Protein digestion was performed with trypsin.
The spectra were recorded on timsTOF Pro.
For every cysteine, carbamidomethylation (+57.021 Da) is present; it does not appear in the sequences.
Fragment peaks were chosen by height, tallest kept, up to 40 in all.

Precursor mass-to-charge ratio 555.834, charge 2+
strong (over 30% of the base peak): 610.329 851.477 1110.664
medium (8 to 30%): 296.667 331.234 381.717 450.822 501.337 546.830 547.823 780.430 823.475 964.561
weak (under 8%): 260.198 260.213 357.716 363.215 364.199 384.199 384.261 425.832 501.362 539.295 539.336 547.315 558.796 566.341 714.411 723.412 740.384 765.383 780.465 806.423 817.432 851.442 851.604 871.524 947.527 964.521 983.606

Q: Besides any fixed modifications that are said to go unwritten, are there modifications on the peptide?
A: Negative.

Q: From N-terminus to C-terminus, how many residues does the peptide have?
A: Residues: 10.

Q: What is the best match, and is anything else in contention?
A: QLRPDLGALK
Assignment confidence: 99%

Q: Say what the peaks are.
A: 260.20: y2, 331.23: y3, 501.34: y5, 610.33: b5, 723.41: b6, 780.43: b7, 851.48: b8, 964.56: b9, 296.67: b5-H2O^2, 381.72: b7-H2O^2, 947.53: b9-NH3, 823.48: a8, 546.83: parent-H2O^2, 547.32: parent-NH3^2, 1110.66: parent